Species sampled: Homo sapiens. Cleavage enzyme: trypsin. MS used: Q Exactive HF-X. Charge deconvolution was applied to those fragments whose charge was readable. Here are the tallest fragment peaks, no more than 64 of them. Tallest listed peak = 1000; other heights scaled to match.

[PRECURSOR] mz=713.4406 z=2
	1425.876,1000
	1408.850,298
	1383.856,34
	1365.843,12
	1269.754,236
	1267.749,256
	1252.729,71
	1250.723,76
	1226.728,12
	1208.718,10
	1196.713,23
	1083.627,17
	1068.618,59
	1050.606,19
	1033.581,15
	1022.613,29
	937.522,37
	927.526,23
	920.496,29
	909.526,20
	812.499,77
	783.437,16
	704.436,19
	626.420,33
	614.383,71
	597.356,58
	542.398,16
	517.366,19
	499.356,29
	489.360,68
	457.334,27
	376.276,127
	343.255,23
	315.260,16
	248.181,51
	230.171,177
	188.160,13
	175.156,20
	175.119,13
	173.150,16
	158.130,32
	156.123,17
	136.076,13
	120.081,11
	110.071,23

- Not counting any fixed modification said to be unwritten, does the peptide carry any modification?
  Yes, the peptide is modified: a TMT 6/10/11-plex tag on the N-terminus and a TMT 6/10/11-plex tag on K7.

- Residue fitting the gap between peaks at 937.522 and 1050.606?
  Subtraction gives 113.084, which matches the residue mass of leucine or isoleucine (L/I) (113.084).

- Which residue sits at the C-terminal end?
  Lysine, symbol K.

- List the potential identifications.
  * (tmt)-IRDWHLK(tmt): 0.99

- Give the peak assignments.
  y1 376.276 | y2 489.360 | y3 626.420 | y4 812.499 | y5 927.526 | y6 1083.627 | b1 343.255 | b2 499.356 | b3 614.383 | b5 937.522 | b6 1050.606 | b3-NH3 597.356 | b4-NH3 783.437 | b5-NH3 920.496 | b6-NH3 1033.581 | a1 315.260 | a5 909.526 | a6 1022.613 | precursor-H2O^2+ 704.436 | precursor 1425.876 | immonium H 110.071 | cleaved tag 230.171

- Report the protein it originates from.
  Keratin, type I cytoskeletal 13 (KRT13, P13646), residues 136 to 142.